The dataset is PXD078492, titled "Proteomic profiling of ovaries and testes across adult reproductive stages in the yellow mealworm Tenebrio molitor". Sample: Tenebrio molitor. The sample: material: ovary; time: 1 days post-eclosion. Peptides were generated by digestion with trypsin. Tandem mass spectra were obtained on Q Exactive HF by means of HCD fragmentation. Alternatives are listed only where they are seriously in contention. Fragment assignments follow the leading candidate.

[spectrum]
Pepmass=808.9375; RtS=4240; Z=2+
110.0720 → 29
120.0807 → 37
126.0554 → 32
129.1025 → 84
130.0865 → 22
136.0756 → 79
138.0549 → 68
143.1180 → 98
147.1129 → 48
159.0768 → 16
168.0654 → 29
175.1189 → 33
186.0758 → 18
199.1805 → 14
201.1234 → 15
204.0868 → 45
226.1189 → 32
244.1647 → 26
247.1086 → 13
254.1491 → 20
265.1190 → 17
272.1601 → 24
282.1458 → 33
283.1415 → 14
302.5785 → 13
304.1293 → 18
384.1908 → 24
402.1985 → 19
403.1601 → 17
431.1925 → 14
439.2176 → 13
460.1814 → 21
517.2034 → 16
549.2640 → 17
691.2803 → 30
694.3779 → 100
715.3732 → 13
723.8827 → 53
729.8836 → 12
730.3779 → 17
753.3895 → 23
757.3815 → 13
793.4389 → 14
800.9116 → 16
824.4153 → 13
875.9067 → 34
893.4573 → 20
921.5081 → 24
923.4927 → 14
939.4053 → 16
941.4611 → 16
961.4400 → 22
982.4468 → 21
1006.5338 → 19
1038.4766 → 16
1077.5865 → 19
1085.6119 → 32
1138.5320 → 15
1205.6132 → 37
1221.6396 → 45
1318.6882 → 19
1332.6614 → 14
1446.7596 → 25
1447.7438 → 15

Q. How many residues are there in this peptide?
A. The peptide has 15 residues.

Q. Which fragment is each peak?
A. 147.1129 y1 +K, 694.3779 y6, 793.4389 y7 +V, 921.5081 y8 +Q, 1077.5865 y10 +GV, 1221.6396 y12 +GS, 1446.7596 y14 +PQ, 723.8827 y14++, 824.4153 b8, 923.4927 b9 +V, 129.1025 y1-H2O, 130.0865 y1-NH3, 1332.6614 y13-NH3, 715.3732 y14-NH3++, 143.1180 a1, 283.1415 int(PQG), 136.0756 Y immonium

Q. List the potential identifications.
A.
1. (+57.02)-IPQGSGVQVPSYTVK (high, 90%)

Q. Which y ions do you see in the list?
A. y1, y6, y7, y8, y10, y12 and y14.

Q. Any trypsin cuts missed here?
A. No.

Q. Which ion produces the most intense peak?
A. m/z 694.3779: y6, the last 6 residues (PSYTVK), charge 1+.

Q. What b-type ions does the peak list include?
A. b8 and b9.